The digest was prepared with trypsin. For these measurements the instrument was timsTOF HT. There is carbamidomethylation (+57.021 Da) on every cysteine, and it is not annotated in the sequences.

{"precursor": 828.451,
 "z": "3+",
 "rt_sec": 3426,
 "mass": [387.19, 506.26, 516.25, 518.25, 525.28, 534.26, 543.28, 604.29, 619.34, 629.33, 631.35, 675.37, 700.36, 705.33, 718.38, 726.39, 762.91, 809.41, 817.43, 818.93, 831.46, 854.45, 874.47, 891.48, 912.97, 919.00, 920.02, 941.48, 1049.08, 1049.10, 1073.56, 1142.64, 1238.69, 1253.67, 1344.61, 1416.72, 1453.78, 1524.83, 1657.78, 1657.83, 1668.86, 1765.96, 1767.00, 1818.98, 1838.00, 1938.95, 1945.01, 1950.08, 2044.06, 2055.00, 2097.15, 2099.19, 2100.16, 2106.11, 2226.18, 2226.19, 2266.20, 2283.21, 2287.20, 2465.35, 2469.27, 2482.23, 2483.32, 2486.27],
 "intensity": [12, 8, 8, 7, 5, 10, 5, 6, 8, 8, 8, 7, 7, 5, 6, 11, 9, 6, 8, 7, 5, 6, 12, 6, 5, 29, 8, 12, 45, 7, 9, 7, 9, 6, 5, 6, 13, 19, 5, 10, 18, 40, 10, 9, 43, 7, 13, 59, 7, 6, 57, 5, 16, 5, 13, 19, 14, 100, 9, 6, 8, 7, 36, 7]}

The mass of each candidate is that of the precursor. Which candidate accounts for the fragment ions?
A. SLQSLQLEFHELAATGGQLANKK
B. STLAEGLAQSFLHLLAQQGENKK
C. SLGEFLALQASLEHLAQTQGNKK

C - SLGEFLALQASLEHLAQTQGNKK. Matched ions (b and y): 2 for A, 0 for B and 17 for C.

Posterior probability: 99%
Ions assigned: b4 = 387.19, b5-H2O = 516.25, b5 = 534.26, b6-H2O = 629.33, y6 = 675.37, b7-H2O = 700.36, b7 = 718.38, y14 2+ = 762.91, b8 = 831.46, y8 = 874.47, y17 2+ = 919.00, y19 2+ = 1049.08, y11 = 1253.67, y13 = 1453.78, y14 = 1524.83, y16 = 1765.96, y17-H2O = 1818.98, y18 = 1950.08, y19 = 2097.15, y20 = 2226.18, y21-NH3 = 2266.20, y21 = 2283.21, parent = 2483.32